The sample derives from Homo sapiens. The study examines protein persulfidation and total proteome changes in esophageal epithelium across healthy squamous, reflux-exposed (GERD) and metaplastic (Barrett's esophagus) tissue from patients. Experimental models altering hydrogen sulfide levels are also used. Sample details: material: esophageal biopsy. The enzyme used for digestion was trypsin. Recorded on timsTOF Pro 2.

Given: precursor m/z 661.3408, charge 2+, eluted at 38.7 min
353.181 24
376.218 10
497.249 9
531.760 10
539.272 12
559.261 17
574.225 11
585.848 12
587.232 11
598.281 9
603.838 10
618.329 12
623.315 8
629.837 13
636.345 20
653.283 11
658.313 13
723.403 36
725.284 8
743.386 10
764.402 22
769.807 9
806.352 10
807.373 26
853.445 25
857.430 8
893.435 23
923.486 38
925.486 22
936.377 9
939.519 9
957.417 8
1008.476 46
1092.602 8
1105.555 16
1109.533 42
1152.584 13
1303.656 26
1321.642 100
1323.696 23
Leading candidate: VLTDEQYQAVR
Estimated probability: 99%
Modifications: none
Elemental formula: C57H92N16O20
Theoretical neutral mass: 1320.6674 Da
Explained intensity: 20%
Backbone bonds with an ion: 5 of 10
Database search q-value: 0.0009
Residues the ladder does not order: V1-L2, Y7-R11
Identified fragments: y8 1008.476, y9 1109.533, y7 893.435, y6 764.402, y5 636.345